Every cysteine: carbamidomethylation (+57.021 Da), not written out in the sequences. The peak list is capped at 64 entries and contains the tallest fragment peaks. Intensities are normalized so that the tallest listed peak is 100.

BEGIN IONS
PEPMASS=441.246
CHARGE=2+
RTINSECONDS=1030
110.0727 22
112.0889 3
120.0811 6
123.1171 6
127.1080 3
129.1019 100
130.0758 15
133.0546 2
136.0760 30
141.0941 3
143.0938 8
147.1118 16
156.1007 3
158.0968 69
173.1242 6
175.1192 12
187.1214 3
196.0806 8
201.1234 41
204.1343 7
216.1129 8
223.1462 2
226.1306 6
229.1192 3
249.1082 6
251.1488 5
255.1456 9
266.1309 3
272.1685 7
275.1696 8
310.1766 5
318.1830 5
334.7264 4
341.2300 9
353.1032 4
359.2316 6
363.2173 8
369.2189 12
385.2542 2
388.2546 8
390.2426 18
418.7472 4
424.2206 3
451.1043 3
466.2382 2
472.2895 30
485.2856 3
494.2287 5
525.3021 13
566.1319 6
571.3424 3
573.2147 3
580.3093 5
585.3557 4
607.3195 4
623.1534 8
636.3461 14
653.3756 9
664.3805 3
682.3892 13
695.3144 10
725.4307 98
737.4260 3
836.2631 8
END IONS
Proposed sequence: DIQHLAGK, probability 0.65; alternatively anything else, probability 0.35
Identified fragments: 147.11 = y1+ +K, 204.13 = y2+ +G, 275.17 = y3+ +A, 388.25 = y4+ +L, 653.38 = y6+ +QH, 229.12 = b2+ +DI, 494.23 = b4+ +QH, 607.32 = b5+ +L, 129.10 = y1-H2O+, 636.35 = y6-NH3+, 201.12 = a2+, 466.24 = a4+, 110.07 = imm. H

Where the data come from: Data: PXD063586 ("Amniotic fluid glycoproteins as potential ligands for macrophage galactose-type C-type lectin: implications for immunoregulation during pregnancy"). The sample material stems from Homo sapiens. Sample conditions: material: amniotic fluid. Peptides were generated by digestion with trypsin. Which instrument? Orbitrap Exploris 480.